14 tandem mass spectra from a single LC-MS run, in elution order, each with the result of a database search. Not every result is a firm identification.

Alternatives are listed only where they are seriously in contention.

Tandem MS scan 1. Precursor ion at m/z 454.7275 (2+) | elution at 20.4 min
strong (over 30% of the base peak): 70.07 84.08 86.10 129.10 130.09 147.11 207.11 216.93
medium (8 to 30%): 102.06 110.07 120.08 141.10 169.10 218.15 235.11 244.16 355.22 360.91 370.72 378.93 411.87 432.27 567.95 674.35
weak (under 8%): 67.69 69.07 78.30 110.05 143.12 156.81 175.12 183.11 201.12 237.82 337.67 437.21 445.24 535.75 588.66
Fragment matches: 70.07: imm. P, 84.08: imm. K-NH3, 120.08: imm. F, 129.10: y_1-H2O, 130.09: y_1-NH3, 147.11: y_1, 207.11: a_2, 235.11: b_2, 244.16: y_2, 337.67: y_6 2+, 445.24: y_4, 674.35: y_6
Best match: SFTQSNPK
Est. probability: 45%

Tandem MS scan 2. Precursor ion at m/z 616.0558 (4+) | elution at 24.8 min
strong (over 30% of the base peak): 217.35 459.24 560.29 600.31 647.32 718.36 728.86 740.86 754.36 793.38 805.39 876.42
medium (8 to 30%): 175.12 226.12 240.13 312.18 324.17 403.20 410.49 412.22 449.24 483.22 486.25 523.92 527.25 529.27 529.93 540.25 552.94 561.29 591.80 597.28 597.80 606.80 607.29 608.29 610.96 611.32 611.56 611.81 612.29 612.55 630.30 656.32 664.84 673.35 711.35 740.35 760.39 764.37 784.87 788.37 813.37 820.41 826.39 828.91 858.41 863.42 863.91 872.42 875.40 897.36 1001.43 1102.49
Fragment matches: 175.12: y_1, 403.20: y_7 2+, 529.27: b_14 3+, 552.94: b_15 3+, 611.56: p-H2O 4+, 611.81: p-NH3 4+, 718.36: y_6, 784.87: b_14-NH3 2+, 788.37: y_7-NH3, 793.38: b_14 2+, 805.39: y_7, 828.91: b_15 2+, 858.41: y_8-H2O, 863.42: b_16-H2O 2+, 863.91: b_16-NH3 2+, 872.42: b_16 2+, 875.40: y_16 2+, 876.42: y_8
Best match: VPDLTWGPHHRSAMASLDSEVR
Est. probability: 55%

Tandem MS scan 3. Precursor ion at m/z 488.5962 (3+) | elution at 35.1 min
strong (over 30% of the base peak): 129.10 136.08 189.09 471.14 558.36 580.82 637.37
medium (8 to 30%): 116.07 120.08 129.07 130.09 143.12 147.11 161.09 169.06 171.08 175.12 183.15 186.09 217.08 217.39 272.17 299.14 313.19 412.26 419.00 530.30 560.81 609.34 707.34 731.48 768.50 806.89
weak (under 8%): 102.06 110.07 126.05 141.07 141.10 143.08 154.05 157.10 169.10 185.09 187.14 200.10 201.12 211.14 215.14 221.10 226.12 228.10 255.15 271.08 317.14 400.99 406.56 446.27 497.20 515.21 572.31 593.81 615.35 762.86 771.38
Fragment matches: 102.06: imm. E, 129.10: y_1-H2O, 130.09: y_1-NH3, 136.08: imm. Y, 147.11: y_1, 189.09: a_2, 217.08: b_2, 313.19: internal-PSK, 317.14: internal-SGTA, 412.26: internal-PSKV, 515.21: b_6-H2O, 558.36: y_5, 615.35: y_12-H2O 2+, 768.50: y_7
Best match: SESGTAYPLPSKVK
Est. probability: 80%

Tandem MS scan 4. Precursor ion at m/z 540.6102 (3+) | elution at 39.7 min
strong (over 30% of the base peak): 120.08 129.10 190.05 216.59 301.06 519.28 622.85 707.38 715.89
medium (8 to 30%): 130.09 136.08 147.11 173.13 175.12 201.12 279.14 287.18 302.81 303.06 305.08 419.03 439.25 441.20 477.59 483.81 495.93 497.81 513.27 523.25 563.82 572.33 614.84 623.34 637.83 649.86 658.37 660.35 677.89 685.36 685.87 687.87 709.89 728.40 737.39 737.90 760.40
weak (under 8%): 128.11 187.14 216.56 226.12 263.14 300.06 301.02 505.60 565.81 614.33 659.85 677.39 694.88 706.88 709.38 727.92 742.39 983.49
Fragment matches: 175.12: y_1, 190.05: b_1, 287.18: y_4 2+, 305.08: b_2, 439.25: y_11 3+, 477.59: y_12 3+, 519.28: p-CH4SO 3+, 563.82: y_9-NH3 2+, 572.33: y_9 2+, 622.85: y_10 2+, 649.86: y_11-NH3 2+, 658.37: y_11 2+, 685.36: y_5-NH3, 706.88: y_12-H2O 2+, 707.38: y_12-NH3 2+, 715.89: y_12 2+
Best match: [+42.0106]-M[+15.9949]DATLTAREIRER
Est. probability: 80%

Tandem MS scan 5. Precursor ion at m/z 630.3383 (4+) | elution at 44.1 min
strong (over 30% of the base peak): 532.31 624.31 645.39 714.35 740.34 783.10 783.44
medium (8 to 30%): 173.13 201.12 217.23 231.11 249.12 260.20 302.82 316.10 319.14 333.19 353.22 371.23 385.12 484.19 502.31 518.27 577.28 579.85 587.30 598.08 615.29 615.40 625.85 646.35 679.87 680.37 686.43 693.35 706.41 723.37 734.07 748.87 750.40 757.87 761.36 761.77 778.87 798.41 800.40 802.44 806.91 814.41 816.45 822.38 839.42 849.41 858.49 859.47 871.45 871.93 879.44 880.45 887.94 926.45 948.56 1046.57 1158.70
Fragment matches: -
Best match: unknown

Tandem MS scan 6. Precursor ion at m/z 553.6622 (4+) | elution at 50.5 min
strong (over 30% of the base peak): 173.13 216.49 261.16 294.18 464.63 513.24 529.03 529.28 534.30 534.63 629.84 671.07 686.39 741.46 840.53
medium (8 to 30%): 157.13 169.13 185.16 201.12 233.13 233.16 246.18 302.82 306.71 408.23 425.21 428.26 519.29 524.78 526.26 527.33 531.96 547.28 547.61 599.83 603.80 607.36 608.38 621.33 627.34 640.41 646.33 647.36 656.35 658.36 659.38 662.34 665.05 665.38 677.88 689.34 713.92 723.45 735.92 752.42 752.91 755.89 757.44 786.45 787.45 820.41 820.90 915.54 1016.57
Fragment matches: -
Best match: unidentified

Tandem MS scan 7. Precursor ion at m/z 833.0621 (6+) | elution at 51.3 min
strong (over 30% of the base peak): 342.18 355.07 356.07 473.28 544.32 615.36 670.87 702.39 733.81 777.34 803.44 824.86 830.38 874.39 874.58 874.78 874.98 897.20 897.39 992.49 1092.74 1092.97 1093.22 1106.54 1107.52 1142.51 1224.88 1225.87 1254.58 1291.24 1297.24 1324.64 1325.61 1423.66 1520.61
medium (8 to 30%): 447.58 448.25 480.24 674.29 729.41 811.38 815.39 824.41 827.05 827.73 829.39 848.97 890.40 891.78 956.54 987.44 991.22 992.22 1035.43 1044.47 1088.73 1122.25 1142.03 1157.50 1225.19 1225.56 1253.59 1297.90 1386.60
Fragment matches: -
Best match: no reliable match

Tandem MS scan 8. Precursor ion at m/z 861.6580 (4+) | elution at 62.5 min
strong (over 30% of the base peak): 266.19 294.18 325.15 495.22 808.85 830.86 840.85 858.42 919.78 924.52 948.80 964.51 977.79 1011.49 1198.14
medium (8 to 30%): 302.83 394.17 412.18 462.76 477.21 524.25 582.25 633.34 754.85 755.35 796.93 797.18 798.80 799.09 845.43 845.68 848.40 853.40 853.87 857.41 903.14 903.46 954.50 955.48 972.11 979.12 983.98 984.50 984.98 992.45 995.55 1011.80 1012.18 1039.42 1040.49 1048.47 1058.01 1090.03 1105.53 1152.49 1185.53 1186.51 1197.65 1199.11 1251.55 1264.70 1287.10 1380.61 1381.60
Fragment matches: 325.15: b_3, 394.17: b_4-H2O, 412.18: b_4, 495.22: b_5-H2O, 582.25: b_6-H2O, 848.40: y_8, 857.41: p-NH3 4+, 858.42: y_23 3+, 919.78: y_25 3+, 948.80: y_26 3+, 977.79: y_27 3+, 992.45: y_18 2+, 1011.49: y_28 3+, 1040.49: y_29 3+, 1048.47: y_10, 1105.53: y_20 2+, 1185.53: y_11, 1287.10: y_23 2+
Best match: [-17.0265]-QVNSTSSPSPEHLLAEDRVLDHAEENNAAMAK
Est. probability: 90%
Calculated mass: 3442.6059 Da
Bond coverage: 11 of 31
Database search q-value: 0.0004

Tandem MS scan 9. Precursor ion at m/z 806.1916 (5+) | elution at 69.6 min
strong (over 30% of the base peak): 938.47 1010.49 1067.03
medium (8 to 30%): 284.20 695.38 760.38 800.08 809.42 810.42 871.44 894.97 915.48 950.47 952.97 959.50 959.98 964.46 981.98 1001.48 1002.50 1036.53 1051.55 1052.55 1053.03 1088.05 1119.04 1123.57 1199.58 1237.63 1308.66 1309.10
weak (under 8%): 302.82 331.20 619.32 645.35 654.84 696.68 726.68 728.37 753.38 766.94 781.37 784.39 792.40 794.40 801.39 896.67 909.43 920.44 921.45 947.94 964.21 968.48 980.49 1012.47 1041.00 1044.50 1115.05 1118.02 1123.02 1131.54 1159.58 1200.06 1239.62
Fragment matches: 619.32: y_10 2+, 654.84: y_11 2+, 695.38: y_6, 728.37: y_12 2+, 792.40: y_7-NH3, 801.39: y_13-NH3 2+, 809.42: y_7, 871.44: b_18 2+, 920.44: y_8-H2O, 921.45: y_8-NH3, 938.47: y_8, 947.94: y_15 2+, 952.97: b_19 2+, 1002.50: b_20 2+, 1012.47: y_16 2+, 1051.55: y_9, 1052.55: y_9 iso1, 1067.03: b_21 2+, 1123.02: b_22-NH3 2+, 1131.54: b_22 2+, 1237.63: y_10, 1308.66: y_11
Best match: SSGPPTTIPRSRSGVSSSYVEEM[+15.9949]YFAWLENPQSVHK
Est. probability: 90%
Calculated mass: 4025.9218 Da
Bond coverage: 12 of 35
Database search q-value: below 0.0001

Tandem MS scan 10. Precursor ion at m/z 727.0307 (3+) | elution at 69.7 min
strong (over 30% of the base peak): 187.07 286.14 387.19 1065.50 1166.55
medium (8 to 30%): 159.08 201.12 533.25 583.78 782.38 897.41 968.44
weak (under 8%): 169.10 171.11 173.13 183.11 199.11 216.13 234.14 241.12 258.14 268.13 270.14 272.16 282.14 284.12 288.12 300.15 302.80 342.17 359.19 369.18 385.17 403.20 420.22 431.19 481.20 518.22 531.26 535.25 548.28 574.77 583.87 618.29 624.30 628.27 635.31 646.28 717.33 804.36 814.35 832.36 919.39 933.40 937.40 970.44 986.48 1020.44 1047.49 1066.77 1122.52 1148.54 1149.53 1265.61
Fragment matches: -
Best match: no confident match

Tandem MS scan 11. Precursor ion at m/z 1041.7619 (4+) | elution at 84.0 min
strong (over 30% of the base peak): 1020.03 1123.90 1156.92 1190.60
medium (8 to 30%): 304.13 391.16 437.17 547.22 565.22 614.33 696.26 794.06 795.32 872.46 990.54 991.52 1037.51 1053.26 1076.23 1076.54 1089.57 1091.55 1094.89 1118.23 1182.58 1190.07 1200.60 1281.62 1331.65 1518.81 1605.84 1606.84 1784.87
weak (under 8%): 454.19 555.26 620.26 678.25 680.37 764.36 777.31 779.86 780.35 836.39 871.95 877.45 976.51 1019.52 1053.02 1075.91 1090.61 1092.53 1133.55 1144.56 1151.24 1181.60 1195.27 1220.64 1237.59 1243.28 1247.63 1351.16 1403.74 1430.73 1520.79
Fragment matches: 304.13: b_3-H2O, 391.16: y_4-NH3, 437.17: b_4, 547.22: b_5-H2O, 555.26: y_5, 565.22: b_5, 678.25: b_6-H2O, 680.37: y_19 3+, 696.26: b_6, 777.31: b_7-H2O, 779.86: b_14 2+, 780.35: b_14 2+ iso1, 794.06: y_22 3+, 795.32: b_7, 836.39: b_15 2+, 871.95: y_15 2+, 991.52: y_18 2+, 1020.03: y_19 2+, 1037.51: p-NH3 4+, 1094.89: y_30 3+, 1123.90: y_31 3+, 1133.55: y_21-NH3 2+, 1156.92: y_32 3+, 1181.60: y_22-H2O 2+, 1190.60: y_22 2+, 1200.60: y_33 3+, 1243.28: y_34 3+, 1281.62: y_35 3+, 1403.74: y_12-H2O, 1518.81: y_13, 1605.84: y_14, 1606.84: y_14 iso1, 1784.87: b_16
Best match: SSFDQMVSGTSFQRLIPEDGPAAHSPEQVQRLIFCTGK
Est. probability: 90%
Calculated mass: 4163.0204 Da
Bond coverage: 15 of 37
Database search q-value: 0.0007

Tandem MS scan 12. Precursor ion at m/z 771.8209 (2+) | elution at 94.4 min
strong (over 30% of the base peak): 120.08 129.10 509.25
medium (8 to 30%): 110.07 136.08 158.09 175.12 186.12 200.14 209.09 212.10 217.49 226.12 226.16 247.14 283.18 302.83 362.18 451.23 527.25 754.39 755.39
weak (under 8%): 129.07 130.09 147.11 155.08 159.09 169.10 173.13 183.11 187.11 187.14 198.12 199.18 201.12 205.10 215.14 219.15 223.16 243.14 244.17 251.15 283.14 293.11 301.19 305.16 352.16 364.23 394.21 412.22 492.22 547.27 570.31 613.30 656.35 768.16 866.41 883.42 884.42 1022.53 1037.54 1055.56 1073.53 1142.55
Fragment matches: -
Best match: not identified

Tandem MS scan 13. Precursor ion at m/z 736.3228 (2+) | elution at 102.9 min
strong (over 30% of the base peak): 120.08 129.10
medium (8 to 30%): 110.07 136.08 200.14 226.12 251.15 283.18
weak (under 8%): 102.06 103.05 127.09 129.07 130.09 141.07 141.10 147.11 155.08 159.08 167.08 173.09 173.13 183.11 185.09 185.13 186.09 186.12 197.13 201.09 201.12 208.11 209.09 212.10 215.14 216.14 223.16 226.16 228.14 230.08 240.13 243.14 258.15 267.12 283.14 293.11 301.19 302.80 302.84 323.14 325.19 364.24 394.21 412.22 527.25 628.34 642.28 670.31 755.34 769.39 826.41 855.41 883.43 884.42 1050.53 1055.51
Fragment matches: 102.06: imm. E, 129.10: y_1-H2O, 130.09: y_1-NH3, 147.11: y_1, 240.13: b_2-H2O, 258.15: b_2
Best match: KEGTAESDTVCTCK
Est. probability: 25%

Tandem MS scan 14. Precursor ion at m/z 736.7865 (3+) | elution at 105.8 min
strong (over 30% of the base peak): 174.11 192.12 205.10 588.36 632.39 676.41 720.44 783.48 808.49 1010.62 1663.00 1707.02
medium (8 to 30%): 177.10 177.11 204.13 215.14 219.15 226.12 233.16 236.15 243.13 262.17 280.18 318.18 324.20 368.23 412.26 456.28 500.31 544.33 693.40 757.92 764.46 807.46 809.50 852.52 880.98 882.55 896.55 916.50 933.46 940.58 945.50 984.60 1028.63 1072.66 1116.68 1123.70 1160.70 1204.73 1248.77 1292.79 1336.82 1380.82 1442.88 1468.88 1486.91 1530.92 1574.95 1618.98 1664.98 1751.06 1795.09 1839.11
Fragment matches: -
Best match: unidentified

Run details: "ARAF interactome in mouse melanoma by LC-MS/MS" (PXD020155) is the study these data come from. Sampled organism(s): Mus musculus. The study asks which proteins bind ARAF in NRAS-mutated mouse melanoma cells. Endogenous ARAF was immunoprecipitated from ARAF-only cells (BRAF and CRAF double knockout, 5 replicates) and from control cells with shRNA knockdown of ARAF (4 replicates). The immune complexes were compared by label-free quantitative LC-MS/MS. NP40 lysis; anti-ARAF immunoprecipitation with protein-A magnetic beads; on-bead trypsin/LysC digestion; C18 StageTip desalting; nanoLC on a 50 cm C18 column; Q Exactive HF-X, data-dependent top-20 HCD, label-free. Sample conditions: strain: NRAS-mutated mouse melanoma cells; material: cultured melanoma cells; medium: HAM F-12 with 10% fetal bovine serum; extract: anti-ARAF immunoprecipitation, on-bead tryptic digest. For digestion, trypsin was used. Which instrument and fragmentation? Q Exactive HF-X and HCD.